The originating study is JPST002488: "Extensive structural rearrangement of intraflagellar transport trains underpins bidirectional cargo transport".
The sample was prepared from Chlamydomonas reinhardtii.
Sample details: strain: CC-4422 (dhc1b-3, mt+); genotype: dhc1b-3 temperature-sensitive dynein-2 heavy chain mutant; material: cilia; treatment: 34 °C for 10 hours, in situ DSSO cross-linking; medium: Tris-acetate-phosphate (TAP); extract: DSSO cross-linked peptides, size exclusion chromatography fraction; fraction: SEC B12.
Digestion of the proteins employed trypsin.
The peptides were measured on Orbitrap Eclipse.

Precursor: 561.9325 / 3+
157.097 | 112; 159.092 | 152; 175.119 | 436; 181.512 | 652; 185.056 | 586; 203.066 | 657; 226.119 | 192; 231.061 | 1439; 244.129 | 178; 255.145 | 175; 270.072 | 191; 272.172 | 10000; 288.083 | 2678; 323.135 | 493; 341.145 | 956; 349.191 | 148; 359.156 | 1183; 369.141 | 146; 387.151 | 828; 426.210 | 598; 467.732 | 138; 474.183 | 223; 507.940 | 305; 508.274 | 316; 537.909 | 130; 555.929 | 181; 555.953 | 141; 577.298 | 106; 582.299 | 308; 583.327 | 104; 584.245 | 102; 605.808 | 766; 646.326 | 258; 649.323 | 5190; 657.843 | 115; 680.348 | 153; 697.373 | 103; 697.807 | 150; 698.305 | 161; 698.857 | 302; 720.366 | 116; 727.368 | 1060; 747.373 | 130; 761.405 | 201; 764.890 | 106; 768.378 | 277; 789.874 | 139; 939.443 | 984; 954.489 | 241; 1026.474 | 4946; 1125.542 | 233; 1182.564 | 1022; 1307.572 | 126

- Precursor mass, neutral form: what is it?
  1682.776 Da, found by subtracting 1.00728 from the m/z and multiplying the difference by 3.

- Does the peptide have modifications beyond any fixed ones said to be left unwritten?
  Nope.

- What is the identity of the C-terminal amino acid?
  Arginine (R)

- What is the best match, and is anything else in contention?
  DDGVSGNWGVPGRDPR
Confidence: secure

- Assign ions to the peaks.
  157.097 is internal GV | 159.092 is imm. W | 175.119 is y1 | 203.066 is a2 | 226.119 is internal GVS-H2O | 231.061 is b2 | 244.129 is internal GVS | 255.145 is y2-NH3 | 270.072 is b3-H2O | 272.172 is y2 | 288.083 is b3 | 349.191 is y6++ | 359.156 is a4 | 369.141 is b4-H2O | 387.151 is b4 | 426.210 is internal PGRD | 474.183 is b5 | 555.929 is precursor-H2O+++ | 577.298 is y10++ | 605.808 is y11++ | 649.323 is y12++ | 680.348 is y6-NH3 | 697.373 is y6 | 697.807 is b14-H2O++ | 698.305 is b14-NH3++ | 698.857 is y13++ | 727.368 is y14++